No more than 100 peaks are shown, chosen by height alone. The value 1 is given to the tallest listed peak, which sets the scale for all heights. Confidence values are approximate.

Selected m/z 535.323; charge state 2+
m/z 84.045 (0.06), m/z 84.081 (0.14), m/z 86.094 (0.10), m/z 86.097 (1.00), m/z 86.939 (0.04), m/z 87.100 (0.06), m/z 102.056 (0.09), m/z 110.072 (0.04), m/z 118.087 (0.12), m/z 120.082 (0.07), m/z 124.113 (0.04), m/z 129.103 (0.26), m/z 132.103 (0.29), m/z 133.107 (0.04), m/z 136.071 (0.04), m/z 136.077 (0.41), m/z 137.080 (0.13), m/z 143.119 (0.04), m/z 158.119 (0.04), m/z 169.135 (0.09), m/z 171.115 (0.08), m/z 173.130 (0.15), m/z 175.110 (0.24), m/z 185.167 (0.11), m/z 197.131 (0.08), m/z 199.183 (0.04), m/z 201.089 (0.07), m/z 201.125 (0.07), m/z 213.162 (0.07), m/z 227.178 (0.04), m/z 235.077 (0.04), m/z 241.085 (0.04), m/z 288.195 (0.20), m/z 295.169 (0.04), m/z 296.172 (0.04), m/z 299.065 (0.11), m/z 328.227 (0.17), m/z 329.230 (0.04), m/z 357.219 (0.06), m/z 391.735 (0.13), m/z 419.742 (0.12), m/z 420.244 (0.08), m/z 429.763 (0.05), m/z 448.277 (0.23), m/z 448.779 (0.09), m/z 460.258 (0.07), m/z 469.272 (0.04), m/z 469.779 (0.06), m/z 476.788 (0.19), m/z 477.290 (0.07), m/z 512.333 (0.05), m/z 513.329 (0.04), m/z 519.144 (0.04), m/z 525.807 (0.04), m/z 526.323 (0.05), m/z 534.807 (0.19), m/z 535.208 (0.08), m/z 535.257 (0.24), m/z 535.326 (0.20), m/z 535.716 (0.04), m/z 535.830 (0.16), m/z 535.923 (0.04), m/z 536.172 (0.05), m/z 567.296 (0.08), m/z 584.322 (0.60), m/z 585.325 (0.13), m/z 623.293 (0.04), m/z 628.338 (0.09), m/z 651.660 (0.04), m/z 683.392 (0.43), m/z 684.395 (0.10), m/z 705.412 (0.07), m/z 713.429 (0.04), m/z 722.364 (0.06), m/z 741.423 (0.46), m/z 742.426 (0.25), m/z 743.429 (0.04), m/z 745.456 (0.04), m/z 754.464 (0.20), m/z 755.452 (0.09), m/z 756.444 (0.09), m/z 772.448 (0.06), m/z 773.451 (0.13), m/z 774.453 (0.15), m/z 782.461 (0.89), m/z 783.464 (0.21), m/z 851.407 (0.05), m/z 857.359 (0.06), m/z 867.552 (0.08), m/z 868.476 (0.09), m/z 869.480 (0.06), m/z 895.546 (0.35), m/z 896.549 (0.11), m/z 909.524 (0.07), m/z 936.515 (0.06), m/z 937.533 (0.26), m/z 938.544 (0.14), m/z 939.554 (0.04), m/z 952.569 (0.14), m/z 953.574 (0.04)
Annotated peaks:
118.087 y1
175.110 y2
288.195 y3
584.322 b6
683.392 b7
782.461 b8
391.735 b8^2
895.546 b9
448.277 b9^2
952.569 b10
476.788 b10^2
567.296 b6-NH3
754.464 a8
867.552 a9
526.323 p-H2O^2
535.326 p^2
143.119 internal LG-CO
171.115 internal LG
185.167 internal VL-CO
213.162 internal VL
86.097 imm. L/I
87.100 imm. L/I iso1
448.779 b9^2 iso1
477.290 b10^2 iso1
535.830 p^2 iso1
585.325 b6 iso1
684.395 b7 iso1
783.464 b8 iso1
896.549 b9 iso1
953.574 b10 iso1
Proposed sequence: RLAGADVVLGV
Est. probability: 0.99
Other possibilities: n/a
Mods: none; Cleavages seen: 5 of 10; Taxon: Homo sapiens; Neutral mass: 1068.631 Da; Stretches of unproven order: R1-D6

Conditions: organism=Homo sapiens. Sample conditions: run type: fraction series; strain: SK-N-MC expressing HLA-A*02:01; material: cells; health: Ewing sarcoma; treatment: interferon gamma; dose: 100 IU/mL; time: 24 h; extract: HLA class I peptides (bb7.2 immunoprecipitation); fraction: 3. Keep in mind that nobody digested this sample with a protease before measuring it. Instrument: Orbitrap Fusion, HCD.